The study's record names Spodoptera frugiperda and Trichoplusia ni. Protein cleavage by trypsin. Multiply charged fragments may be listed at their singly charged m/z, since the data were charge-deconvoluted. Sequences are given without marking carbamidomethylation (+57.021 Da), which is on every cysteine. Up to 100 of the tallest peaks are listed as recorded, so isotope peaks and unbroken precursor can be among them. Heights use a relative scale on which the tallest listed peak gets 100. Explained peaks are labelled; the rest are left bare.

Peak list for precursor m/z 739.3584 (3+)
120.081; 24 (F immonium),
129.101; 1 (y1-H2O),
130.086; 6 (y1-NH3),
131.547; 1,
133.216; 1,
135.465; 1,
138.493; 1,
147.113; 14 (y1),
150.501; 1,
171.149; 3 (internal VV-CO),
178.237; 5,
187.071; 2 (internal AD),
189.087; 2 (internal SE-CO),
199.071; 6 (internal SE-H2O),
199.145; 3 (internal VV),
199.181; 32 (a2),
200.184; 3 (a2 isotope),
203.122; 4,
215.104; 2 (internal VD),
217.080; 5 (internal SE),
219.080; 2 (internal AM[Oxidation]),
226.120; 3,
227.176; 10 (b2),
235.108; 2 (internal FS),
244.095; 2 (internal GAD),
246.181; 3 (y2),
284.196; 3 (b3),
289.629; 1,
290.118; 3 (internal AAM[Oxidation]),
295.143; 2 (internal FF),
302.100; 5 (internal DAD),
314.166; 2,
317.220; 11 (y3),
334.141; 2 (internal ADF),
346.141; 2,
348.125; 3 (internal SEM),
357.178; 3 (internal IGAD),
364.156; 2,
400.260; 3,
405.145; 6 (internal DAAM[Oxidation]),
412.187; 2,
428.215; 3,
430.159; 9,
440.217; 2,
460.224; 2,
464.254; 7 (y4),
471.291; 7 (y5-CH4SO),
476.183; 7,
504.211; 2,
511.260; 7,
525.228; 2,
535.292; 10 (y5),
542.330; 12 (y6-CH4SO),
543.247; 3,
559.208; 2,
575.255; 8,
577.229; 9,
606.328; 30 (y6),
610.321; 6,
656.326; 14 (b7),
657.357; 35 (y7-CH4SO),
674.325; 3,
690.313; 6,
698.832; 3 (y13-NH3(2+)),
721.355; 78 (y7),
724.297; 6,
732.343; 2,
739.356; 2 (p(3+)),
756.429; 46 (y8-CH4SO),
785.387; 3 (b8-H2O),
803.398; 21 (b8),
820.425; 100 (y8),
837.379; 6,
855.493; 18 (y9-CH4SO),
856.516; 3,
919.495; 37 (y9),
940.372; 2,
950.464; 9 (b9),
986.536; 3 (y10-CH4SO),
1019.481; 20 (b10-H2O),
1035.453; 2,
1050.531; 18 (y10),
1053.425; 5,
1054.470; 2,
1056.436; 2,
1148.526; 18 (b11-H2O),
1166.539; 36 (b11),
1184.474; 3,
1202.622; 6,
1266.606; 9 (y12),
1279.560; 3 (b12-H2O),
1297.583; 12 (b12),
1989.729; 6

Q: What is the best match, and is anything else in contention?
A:
  LIGADADFFSEMVVDAAM[Oxidation]AVK - almost certain, 99%

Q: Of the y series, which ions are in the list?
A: y1, y2, y3, y4, y5, y6, y7, y8, y9, y10 and y12.

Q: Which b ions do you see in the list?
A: b2, b3, b7, b8, b9, b11 and b12.

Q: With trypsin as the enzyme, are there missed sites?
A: None present.